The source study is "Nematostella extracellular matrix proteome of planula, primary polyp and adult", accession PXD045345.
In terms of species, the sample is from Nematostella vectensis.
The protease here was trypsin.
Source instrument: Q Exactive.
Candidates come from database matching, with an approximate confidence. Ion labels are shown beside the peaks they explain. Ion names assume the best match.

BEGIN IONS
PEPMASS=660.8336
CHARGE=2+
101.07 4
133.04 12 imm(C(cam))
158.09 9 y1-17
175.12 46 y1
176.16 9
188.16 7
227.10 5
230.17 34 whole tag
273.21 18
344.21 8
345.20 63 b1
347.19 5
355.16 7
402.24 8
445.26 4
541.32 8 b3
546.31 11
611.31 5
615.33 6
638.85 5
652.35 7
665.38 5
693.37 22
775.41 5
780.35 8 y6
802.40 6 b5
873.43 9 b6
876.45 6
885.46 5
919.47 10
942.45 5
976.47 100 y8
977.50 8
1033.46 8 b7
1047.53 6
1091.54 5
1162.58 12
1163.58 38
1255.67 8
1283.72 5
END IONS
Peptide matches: {"(tmt)-DPVTC(cam)AC(cam)IR": 0.99}
Mods: a TMT 6/10/11-plex tag on the N-terminus, carbamidomethylation on C5 and carbamidomethylation on C7
Chemical formula: C51[13C]4H94N15[15N]O17S2
Theoretical neutral mass: 1319.6529 Da
Precursor error: -0.2 ppm
Explained intensity: 55%
Bond coverage: 6 of 8
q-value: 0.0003
Species: Nematostella vectensis
Neutral mass: 1319.653 Da